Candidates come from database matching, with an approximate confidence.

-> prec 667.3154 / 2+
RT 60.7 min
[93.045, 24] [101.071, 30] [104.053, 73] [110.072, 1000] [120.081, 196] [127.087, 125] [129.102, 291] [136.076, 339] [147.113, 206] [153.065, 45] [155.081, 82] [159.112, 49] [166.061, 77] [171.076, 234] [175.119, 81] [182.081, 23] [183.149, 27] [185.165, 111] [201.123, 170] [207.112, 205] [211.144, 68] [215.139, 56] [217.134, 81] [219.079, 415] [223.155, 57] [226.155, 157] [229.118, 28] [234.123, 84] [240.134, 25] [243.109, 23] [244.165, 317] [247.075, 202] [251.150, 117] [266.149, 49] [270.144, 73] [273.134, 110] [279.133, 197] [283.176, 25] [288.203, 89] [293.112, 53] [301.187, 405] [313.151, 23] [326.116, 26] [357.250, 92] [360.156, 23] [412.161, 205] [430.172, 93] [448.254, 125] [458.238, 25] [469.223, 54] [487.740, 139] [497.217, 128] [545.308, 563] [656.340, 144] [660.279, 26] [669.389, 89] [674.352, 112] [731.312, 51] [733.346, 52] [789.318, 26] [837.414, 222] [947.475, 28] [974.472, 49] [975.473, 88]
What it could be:
1. DMIHYEPFGPK (0.99)
Mods: none
Molecular formula: C62H88N14O17S
Cleavages seen: 9 of 10
Protein's organism: Saccharomyces cerevisiae
Precursor neutral mass: 1332.616 Da
Cleavage: one end was not made by the enzyme
Residues whose order the peaks leave open: D1-M2
Labelled peaks:
mz,ion
104.053,imm. M
110.072,imm. H
120.081,imm. F
127.087,int(GP-CO)
129.102,y1-H2O+
136.076,imm. Y
147.113,y1+
155.081,int(GP)
219.079,a2+
223.155,int(IH-CO)
226.155,y2-H2O+
244.165,y2+
247.075,b2+
251.150,int(IH)
283.176,y3-H2O+
293.112,int(YE)
301.187,y3+
360.156,b3+
412.161,int(HYE-H2O)
430.172,int(HYE)
448.254,y4+
469.223,a4+
487.740,y8++
497.217,b4+
545.308,y5+
656.340,y6-H2O+
660.279,b5+
674.352,y6+
789.318,b6+
837.414,y7+
974.472,y8+

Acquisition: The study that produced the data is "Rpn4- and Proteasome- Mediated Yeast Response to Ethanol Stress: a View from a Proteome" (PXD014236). The biological source of the sample is Saccharomyces cerevisiae. The sample: medium: YPD. The peptides come from proteins digested with trypsin. Recorded on Q Exactive HF.